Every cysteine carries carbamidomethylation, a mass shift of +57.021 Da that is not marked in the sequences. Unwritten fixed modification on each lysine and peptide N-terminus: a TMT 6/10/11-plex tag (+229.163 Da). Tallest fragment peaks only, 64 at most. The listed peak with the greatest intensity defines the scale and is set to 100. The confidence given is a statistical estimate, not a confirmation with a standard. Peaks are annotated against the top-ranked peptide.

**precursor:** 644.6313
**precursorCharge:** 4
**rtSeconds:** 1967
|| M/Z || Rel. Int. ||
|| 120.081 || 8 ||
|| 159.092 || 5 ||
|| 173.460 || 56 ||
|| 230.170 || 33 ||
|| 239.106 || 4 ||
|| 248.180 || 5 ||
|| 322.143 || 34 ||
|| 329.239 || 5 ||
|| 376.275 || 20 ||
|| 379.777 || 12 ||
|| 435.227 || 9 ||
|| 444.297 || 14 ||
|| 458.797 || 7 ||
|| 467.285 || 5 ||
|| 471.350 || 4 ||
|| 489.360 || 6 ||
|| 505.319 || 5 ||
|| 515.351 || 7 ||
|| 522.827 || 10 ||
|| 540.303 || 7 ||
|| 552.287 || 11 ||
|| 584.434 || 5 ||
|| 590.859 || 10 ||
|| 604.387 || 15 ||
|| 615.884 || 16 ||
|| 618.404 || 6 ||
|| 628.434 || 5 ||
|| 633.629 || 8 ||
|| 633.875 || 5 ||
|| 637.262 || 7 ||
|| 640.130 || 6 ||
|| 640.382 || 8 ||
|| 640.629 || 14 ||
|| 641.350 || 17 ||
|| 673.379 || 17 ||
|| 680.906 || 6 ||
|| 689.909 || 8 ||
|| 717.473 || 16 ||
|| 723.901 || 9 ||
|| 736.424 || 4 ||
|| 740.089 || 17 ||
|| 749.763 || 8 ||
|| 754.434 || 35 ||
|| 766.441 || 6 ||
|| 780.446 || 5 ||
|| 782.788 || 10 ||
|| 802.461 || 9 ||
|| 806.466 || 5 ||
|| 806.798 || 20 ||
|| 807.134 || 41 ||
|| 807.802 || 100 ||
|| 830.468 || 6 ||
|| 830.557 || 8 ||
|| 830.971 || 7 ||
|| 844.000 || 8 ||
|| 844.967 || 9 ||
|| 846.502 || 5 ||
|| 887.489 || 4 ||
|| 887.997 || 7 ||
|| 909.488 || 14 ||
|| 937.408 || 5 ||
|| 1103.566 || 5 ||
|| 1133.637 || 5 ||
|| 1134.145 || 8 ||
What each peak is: 376.275 = y1+ +K | 379.777 = y4++ +LIR | 444.297 = y5++ +E | 615.884 = y8++ +TIE | 766.441 = y10++ +WD | 830.468 = y11++ +Q | 749.763 = y14+++ +TKE | 329.239 = b1+ +V | 458.797 = b4++ +TKE | 522.827 = b5++ +Q | 673.379 = b7++ +WD | 723.901 = b8++ +T | 780.446 = b9++ +I | 844.967 = b10++ +E | 909.488 = b11++ +E | 515.351 = y2-NH3+ | 628.434 = y3-NH3+ | 640.130 = p-H2O++++ | 640.382 = p-NH3++++ | 159.092 = imm. W | 230.170 = whole tag | 640.629 = p-NH3++++ 13C | 830.971 = y11++ 13C
First choice: VTKEQWDTIEELIRK
How sure: near certain, 99%
Alternatives: -
Modified residues: only the fixed ones
Theoretical neutral mass: 2574.4990 Da
Share of listed intensity explained: 31%
Bonds covered: 9 of 14
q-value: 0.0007
Species: Homo sapiens

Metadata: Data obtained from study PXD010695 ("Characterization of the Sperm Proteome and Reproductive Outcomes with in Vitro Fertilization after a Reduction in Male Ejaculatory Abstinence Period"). Biological source: Homo sapiens. Conditions of this sample: material: sperm from semen; clinical group: normal. Enzymatic digestion was performed using trypsin. The measurements used Orbitrap Fusion as the mass spectrometer and HCD for fragmentation.